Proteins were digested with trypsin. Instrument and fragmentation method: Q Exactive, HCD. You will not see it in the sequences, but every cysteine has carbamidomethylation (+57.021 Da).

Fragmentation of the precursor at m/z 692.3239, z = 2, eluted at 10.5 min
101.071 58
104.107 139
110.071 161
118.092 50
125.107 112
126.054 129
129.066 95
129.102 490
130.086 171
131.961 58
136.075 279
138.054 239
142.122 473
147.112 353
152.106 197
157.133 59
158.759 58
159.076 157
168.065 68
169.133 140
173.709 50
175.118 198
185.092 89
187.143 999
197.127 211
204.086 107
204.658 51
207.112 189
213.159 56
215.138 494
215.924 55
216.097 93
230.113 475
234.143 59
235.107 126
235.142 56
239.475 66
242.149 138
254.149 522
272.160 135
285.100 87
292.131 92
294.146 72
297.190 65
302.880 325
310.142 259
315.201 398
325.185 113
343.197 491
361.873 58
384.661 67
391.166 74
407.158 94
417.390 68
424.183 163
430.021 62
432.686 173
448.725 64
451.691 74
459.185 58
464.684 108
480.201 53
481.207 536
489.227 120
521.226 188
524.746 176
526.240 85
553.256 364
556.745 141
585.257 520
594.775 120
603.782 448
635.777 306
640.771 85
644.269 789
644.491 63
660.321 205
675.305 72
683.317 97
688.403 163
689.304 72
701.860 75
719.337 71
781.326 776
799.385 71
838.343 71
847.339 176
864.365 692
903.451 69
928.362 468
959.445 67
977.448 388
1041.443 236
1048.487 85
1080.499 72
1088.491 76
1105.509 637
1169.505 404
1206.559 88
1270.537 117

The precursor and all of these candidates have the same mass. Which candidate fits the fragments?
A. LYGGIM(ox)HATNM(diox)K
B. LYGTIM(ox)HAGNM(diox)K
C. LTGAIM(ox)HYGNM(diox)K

C.

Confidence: 90%
Peak annotations: [(101.071, "int(GA-CO)"), (110.071, "immonium H"), (129.066, "int(GA)"), (129.102, "y1-H2O"), (130.086, "y1-NH3"), (136.075, "immonium Y"), (147.112, "y1"), (159.076, "int(TG)"), (187.143, "a2"), (197.127, "b2-H2O"), (215.138, "b2"), (230.113, "int(TGA)"), (242.149, "int(GAI)"), (254.149, "b3-H2O"), (272.160, "b3"), (285.100, "int(M(ox)H)"), (292.131, "y2-H2O"), (310.142, "y2"), (315.201, "a4"), (325.185, "b4-H2O"), (343.197, "b4"), (391.166, "y6 2+"), (407.158, "y3-NH3"), (424.183, "y3"), (432.686, "y7-CH4SO 2+"), (464.684, "y7 2+"), (481.207, "y4"), (489.227, "y8-CH4SO 2+"), (521.226, "y8 2+"), (524.746, "y9-CH4SO 2+"), (553.256, "y10-CH4SO 2+"), (556.745, "y9 2+"), (585.257, "y10 2+"), (603.782, "y11-CH4SO 2+"), (635.777, "y11 2+"), (644.269, "y5"), (660.321, "prec-CH4SO 2+"), (683.317, "prec-H2O 2+"), (781.326, "y6"), (864.365, "y7-CH4SO"), (928.362, "y7"), (977.448, "y8-CH4SO"), (1041.443, "y8"), (1048.487, "y9-CH4SO"), (1105.509, "y10-CH4SO"), (1169.505, "y10"), (1206.559, "y11-CH4SO")]